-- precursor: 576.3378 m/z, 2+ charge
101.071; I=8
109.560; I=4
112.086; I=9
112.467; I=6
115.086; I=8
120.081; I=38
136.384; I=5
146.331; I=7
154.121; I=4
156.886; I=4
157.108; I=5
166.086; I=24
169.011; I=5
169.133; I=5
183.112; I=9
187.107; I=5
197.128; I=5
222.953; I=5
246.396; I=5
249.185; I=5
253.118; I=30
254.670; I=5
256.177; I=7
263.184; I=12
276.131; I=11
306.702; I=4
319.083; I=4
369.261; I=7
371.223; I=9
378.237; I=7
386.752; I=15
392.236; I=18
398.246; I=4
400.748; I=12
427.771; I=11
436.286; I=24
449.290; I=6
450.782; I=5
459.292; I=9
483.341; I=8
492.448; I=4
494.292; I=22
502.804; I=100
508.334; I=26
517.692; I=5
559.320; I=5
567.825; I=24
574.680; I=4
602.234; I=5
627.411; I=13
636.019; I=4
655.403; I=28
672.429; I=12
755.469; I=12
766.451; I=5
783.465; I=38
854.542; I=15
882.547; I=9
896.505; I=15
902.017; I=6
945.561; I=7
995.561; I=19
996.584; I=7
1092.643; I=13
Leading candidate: RVLRFQVSF [0.99]
Formula: C54H86N16O12; Error: -0.1 ppm; Matched intensity: 44%; Bond coverage: 8 of 8; From protein: Cyclin-Q (CCNQ, Q8N1B3); Location: 130-138; Neutral mass: 1150.661 Da; Residues whose order the peaks leave open: none
Ions assigned:
120.08	immonium F
783.47	b(6)-NH3+
253.12	y(2)+
655.40	b(5)-NH3+
508.33	b(4)-NH3+
567.83	precursor-NH3++
166.09	y(1)+
995.56	y(8)+
392.24	b(6)-NH3++
896.51	y(7)+
400.75	b(6)++
672.43	b(5)+
263.18	b(4)++
112.09	immonium R-NH3
101.07	immonium Q
369.26	b(3)+
256.18	b(2)+
187.11	internal VS
254.67	b(4)-NH3++

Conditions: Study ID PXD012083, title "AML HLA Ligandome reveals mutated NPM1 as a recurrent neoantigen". The sample comes from Homo sapiens. Sample conditions: material: peripheral blood mononuclear cells; clinical group: acute myeloid leukemia; extract: HLA-bound peptides (immunoprecipitation). Peptides analyzed as is, no protease digest. Peptides were fragmented with HCD.